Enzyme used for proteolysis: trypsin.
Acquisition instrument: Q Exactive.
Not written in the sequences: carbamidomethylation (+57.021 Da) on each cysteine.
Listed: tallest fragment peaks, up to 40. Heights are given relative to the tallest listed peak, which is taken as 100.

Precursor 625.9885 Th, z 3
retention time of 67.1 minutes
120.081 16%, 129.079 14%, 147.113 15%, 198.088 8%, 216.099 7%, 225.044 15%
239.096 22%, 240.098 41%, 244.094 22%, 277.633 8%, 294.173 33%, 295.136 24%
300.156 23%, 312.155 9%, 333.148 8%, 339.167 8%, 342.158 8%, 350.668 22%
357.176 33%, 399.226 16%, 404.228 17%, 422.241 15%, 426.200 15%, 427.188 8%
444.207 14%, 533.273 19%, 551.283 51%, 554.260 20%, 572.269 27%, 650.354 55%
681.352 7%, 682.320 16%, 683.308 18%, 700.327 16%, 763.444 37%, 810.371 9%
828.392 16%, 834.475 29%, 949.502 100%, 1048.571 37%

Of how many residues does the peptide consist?
Residue count: 16.

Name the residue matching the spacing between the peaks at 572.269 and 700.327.
Here the gap is 128.058, a match for glutamine (Q) with its residue mass of 128.059.

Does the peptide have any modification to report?
No reportable modification.

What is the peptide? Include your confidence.
QDISQQQVDALVEQFK - 99%

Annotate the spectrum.
949.502 [y8], 650.354 [y5], 551.283 [y4], 763.444 [y6], 1048.571 [y9], 357.176 [b3], 834.475 [y7], 572.269 [b5], 300.156 [int(DAL)], 244.094 [b2], 554.260 [b5-H2O], 533.273 [y4-H2O], 683.308 [b6-NH3], 404.228 [y3-H2O], 682.320 [b6-H2O], 399.226 [int(VDAL)], 828.392 [b7], 700.327 [b6], 120.081 [imm(F)], 426.200 [b4-H2O], 422.241 [y3], 147.113 [y1], 444.207 [b4], 810.371 [b7-H2O], 427.188 [b4-NH3], 339.167 [b3-H2O], 216.099 [a2]

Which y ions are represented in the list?
y1, y3, y4, y5, y6, y7, y8 and y9.